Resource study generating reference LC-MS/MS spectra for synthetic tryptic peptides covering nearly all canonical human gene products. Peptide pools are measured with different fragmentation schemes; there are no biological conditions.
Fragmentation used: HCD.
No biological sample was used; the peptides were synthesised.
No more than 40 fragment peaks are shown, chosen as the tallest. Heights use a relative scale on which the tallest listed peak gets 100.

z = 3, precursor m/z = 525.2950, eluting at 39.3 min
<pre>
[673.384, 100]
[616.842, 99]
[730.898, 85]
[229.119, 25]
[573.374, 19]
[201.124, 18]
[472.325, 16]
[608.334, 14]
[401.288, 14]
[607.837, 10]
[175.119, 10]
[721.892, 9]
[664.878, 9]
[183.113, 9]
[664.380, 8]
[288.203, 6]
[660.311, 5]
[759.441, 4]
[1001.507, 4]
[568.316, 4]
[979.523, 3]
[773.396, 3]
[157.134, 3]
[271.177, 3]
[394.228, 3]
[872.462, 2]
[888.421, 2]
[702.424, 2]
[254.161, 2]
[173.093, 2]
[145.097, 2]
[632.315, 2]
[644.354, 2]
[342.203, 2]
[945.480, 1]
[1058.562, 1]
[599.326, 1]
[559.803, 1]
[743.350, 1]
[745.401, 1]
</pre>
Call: LDLPRGYGETALLR
Probability correct: 0.99
Chemical formula: C70H116N20O21; Monoisotopic mass: 1572.8624 Da; Precursor error: +0.5 ppm; Intensity explained: 94%; Backbone bonds with an ion: 12 of 13; Observed mass: 1572.863 Da
Marked peaks: 145.097 internal TA-CO, 173.093 internal TA, 175.119 y1, 201.124 a2, 229.119 b2, 254.161 internal PR, 271.177 y2-NH3, 288.203 y2, 342.203 b3, 401.288 y3, 472.325 y4, 559.803 y10-NH3^2, 568.316 y10^2, 573.374 y5, 607.837 y11-H2O^2, 608.334 y11-NH3^2, 616.842 y11^2, 660.311 internal PRGYGE, 664.380 y12-H2O^2, 664.878 y12-H2O^2 isotope, 673.384 y12^2, 721.892 y13-H2O^2, 730.898 y13^2, 759.441 y7, 872.462 b8, 979.523 y9, 1001.507 b9